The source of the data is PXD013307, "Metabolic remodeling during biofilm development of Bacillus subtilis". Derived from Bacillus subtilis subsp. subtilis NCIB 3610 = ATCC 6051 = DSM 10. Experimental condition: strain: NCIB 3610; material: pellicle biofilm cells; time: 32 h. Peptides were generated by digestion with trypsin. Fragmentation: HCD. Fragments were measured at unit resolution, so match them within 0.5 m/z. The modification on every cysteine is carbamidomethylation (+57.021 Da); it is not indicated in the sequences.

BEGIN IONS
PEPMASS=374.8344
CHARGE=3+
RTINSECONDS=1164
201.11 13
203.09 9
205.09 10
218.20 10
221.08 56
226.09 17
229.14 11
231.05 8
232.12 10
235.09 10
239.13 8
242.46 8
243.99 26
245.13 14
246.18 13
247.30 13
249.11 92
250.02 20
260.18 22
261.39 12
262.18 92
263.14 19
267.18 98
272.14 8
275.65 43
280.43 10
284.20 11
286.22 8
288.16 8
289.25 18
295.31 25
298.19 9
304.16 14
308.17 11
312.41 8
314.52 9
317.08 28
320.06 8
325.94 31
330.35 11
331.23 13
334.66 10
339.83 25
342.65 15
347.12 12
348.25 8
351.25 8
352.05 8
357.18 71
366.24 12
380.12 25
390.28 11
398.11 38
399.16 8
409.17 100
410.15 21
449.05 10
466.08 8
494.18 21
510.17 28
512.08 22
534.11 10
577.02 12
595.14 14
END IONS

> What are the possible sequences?
EHMNTTFDK (0.99)

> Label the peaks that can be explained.
239.13 -> a_2, 249.11 -> b_2-H2O, 262.18 -> y_2, 267.18 -> b_2, 398.11 -> b_3, 399.16 -> b_3 13C, 409.17 -> y_3, 410.15 -> y_3 13C, 510.17 -> y_4, 512.08 -> b_4

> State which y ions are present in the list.
y2, y3 and y4.